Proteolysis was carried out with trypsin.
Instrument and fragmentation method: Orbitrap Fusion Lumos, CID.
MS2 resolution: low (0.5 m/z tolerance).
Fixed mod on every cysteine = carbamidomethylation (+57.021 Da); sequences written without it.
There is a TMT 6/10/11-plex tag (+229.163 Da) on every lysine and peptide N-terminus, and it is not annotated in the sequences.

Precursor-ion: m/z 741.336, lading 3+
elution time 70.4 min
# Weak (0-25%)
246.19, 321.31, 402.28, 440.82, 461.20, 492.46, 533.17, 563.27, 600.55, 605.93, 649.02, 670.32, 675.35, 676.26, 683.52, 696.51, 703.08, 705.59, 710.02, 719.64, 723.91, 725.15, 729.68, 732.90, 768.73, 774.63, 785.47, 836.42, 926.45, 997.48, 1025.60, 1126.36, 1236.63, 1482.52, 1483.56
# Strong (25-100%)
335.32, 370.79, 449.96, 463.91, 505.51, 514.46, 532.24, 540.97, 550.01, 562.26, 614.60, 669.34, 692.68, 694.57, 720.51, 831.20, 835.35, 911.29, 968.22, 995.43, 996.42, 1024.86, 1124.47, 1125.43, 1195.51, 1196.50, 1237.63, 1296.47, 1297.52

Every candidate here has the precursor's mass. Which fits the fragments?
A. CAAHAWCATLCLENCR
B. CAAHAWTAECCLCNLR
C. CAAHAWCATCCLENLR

Result: B, CAAHAWTAECCLCNLR. Counting the matched b and y ions gives 12 for A, 26 for B and 16 for C.

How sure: 99%
Labelled peaks: 402.28 (y3) | 562.26 (y4) | 675.35 (y5) | 835.35 (y6) | 995.43 (y7) | 1124.47 (y8) | 1195.51 (y9) | 1296.47 (y10) | 649.02 (y10 2+) | 1482.52 (y11) | 461.20 (b2) | 532.24 (b3) | 669.34 (b4) | 335.32 (b4 2+) | 370.79 (b5 2+) | 926.45 (b6) | 463.91 (b6 2+) | 514.46 (b7 2+) | 550.01 (b8 2+) | 614.60 (b9 2+) | 694.57 (b10 2+) | 774.63 (b11 2+) | 831.20 (b12 2+) | 911.29 (b13 2+) | 968.22 (b14 2+) | 1024.86 (b15 2+) | 732.90 (y11-H2O 2+) | 540.97 (b8-H2O 2+) | 533.17 (b3 M+1) | 563.27 (y4 M+1) | 670.32 (b4 M+1) | 676.26 (y5 M+1)